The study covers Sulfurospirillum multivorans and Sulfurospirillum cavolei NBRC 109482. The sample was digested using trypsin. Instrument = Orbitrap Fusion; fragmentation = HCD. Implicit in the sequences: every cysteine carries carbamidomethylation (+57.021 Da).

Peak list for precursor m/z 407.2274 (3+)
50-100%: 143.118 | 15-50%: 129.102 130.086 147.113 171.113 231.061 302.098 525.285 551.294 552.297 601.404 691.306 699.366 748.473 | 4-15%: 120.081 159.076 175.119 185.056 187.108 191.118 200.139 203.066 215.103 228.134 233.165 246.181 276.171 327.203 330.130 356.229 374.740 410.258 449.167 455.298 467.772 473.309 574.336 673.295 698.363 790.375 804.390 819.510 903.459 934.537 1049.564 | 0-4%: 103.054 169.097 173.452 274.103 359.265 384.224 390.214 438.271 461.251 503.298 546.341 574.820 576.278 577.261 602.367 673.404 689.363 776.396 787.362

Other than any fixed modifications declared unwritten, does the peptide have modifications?
No, nothing to report.

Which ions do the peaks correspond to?
y1 = 147.113 | y2 = 246.181 | y3 = 359.265 | y4 = 473.309 | y5 = 601.404 | y6 = 748.473 | y6++ = 374.740 | y7 = 819.510 | y7++ = 410.258 | y8 = 934.537 | y8++ = 467.772 | y9 = 1049.564 | y9++ = 525.285 | y10++ = 574.820 | b2 = 171.113 | y1-H2O = 129.102 | y1-NH3 = 130.086 | y4-H2O = 455.298 | a2 = 143.118 | VD-CO internal = 187.108 | NI-CO internal = 200.139 | DD-CO internal = 203.066 | VD internal = 215.103 | NI internal = 228.134 | DD internal = 231.061 | FK internal = 276.171 | DDA internal = 302.098 | NIV internal = 327.203 | VDD internal = 330.130 | KNI internal = 356.229 | FKN internal = 390.214 | DDAF internal = 449.167 | AFKN internal = 461.251 | FKNI internal = 503.298 | immonium F = 120.081

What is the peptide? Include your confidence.
AVDDAFKNIVK
ID confidence: very strong